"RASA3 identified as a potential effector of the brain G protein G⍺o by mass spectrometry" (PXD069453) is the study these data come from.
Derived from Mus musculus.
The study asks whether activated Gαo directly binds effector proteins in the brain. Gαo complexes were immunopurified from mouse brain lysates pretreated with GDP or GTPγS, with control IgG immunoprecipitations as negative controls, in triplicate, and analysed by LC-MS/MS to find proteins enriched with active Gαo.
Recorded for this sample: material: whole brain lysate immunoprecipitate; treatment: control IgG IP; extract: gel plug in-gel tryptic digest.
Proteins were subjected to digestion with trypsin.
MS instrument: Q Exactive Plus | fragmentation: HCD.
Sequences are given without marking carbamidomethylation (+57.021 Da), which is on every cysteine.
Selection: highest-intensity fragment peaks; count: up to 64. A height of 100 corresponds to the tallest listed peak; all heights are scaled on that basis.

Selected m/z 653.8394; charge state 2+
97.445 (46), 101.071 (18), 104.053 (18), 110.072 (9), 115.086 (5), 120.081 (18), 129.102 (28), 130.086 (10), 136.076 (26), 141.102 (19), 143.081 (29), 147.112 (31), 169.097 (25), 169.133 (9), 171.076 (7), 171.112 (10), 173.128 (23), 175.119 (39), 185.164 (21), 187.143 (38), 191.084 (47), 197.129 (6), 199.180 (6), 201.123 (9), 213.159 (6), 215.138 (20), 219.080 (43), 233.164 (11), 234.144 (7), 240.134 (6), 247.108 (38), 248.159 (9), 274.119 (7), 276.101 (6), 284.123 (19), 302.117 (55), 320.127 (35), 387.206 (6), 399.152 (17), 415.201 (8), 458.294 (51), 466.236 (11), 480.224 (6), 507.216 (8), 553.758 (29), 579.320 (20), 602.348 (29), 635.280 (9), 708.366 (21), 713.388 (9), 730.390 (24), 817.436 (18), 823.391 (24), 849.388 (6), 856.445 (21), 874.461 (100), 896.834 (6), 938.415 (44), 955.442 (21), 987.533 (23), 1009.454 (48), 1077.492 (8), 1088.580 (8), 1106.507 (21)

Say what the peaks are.
101.071 Imm-Q | 104.053 Imm-M | 129.102 y1-H2O | 130.086 y1-NH3 | 147.112 y1 | 191.084 a2 | 219.080 b2 | 248.159 y2 | 302.117 b3-H2O | 320.127 b3 | 415.201 b4-H2O | 458.294 y4 | 602.348 y6 | 713.388 y7-NH3 | 817.436 y8 | 856.445 y9-H2O | 874.461 y9 | 987.533 y10 | 1088.580 y11

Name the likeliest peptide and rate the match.
SMTLGSQGSPITK (0.99)

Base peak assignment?
The peak at m/z 874.461 comes from y9, that is, the last 9 residues (GSQGSPITK), charge 1+.

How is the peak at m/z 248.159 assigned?
Assignment for m/z 248.159: y2, i.e. the last 2 residues (TK), charge 1+.

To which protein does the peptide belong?
Rho guanine nucleotide exchange factor 17 (Arhgef17, Q80U35), residues 1805 to 1817.

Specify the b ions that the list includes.
b2 and b3.